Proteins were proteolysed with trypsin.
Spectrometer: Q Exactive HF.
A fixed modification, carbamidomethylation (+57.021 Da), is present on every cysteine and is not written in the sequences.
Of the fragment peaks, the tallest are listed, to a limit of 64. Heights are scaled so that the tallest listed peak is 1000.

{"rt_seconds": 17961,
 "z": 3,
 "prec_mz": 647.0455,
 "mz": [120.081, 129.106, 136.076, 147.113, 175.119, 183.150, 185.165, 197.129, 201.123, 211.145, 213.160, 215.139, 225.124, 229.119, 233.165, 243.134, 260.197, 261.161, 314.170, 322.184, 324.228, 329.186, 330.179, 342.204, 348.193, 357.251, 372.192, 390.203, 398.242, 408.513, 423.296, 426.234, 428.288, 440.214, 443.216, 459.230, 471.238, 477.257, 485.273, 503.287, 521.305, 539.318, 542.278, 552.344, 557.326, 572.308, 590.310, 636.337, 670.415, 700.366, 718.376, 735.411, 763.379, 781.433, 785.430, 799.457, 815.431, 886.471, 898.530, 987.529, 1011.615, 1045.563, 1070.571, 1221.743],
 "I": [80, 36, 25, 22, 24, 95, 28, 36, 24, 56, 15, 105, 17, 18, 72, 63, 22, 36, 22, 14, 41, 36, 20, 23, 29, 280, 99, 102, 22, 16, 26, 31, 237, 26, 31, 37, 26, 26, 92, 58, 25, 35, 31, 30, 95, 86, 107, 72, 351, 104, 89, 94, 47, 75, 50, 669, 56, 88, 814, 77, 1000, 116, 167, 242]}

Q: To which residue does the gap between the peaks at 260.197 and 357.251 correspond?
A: The two peaks differ by 97.054; this matches proline (P), residue mass 97.053.

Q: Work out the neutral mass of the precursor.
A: A neutral mass of 1938.115 Da follows from (m/z − 1.00728) × 3.

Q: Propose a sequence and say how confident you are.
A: EIFISQPILVELEAPIK
Estimated probability: 99%

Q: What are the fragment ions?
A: 147.113 = y1; 260.197 = y2; 357.251 = y3; 428.288 = y4; 557.326 = y5; 670.415 = y6; 799.457 = y7; 898.530 = y8; 1011.615 = y9; 1221.743 = y11; 243.134 = b2; 390.203 = b3; 503.287 = b4; 718.376 = b6; 815.431 = b7; 539.318 = y5-18; 225.124 = b2-18; 372.192 = b3-18; 485.273 = b4-18; 572.308 = b5-18; 700.366 = b6-18; 215.139 = a2; 183.150 = int(PI-28); 185.165 = int(LV-28); 201.123 = int(IS); 211.145 = int(PI); 213.160 = int(LV); 229.119 = int(VE); 233.165 = int(IF-28); 261.161 = int(IF); 314.170 = int(LEA); 324.228 = int(PIL); 330.179 = int(FIS-18); 342.204 = int(LVE); 348.193 = int(FIS); 423.296 = int(PILV); 426.234 = int(ISQP); 443.216 = int(ELEA); 120.081 = imm(F)

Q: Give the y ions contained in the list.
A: y1, y2, y3, y4, y5, y6, y7, y8, y9 and y11.